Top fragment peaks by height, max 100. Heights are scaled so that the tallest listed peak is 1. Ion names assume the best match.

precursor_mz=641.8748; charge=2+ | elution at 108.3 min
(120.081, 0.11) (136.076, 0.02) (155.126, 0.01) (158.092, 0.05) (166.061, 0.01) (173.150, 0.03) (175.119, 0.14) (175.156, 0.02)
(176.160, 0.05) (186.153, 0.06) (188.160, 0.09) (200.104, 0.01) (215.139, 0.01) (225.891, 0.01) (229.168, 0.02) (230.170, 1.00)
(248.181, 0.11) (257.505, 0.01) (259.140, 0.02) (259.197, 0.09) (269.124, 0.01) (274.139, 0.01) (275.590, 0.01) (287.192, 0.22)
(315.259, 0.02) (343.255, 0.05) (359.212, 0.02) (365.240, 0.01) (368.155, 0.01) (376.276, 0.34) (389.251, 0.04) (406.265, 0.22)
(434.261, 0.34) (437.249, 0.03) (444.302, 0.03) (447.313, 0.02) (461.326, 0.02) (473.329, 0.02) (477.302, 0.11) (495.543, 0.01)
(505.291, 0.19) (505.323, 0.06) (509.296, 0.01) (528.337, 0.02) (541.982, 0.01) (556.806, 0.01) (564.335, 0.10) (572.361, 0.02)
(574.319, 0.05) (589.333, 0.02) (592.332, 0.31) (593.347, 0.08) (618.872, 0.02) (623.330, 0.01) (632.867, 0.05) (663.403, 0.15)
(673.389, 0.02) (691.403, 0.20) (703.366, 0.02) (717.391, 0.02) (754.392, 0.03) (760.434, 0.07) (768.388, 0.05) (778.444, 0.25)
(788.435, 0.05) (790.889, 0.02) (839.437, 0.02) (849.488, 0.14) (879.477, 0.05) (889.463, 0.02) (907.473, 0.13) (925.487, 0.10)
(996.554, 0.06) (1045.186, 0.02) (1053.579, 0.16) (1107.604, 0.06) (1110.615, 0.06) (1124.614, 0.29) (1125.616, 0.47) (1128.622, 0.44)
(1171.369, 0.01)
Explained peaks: {"immonium F": 120.081, "whole tag": 230.170, "a1": 259.197, "internal SVS": 274.139, "b1": 287.192, "y1": 376.276, "a2": 406.265, "b2": 434.261, "a3": 477.302, "b3": 505.291, "y2": 505.323, "a4": 564.335, "b4-H2O": 574.319, "b4": 592.332, "precursor-H2O²⁺": 632.867, "a5": 663.403, "b5-H2O": 673.389, "b5": 691.403, "b6-H2O": 760.434, "b6": 778.444, "y6": 849.488, "a7": 879.477, "b7-H2O": 889.463, "b7": 907.473, "y7": 996.554}
Peptide matches:
#1 [TMT6plex]-GFASVSEK[TMT6plex] (99%)
PTMs: a TMT 6/10/11-plex tag on the N-terminus and a TMT 6/10/11-plex tag on K8
Elemental formula: C52[13C]8H97N11[15N]2O17
Precursor mass error: +1.2 ppm
Intensity explained: 59%
Bond coverage: 7 of 7
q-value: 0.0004
Protein: Dynein axonemal assembly factor 10 (DNAAF10, Q96MX6)
Measured neutral mass: 1281.735 Da
Stretches of unproven order: none

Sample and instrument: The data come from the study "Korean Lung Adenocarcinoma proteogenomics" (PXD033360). Biological source: Homo sapiens. Experimental condition: material: lung tissue; clinical group: never-smoker lung adenocarcinoma without EGFR or ALK alteration; extract: tryptic peptides, high-pH reversed-phase fraction, global proteome; fraction: 5. Enzyme: trypsin. MS/MS on Q Exactive, fragmentation by HCD.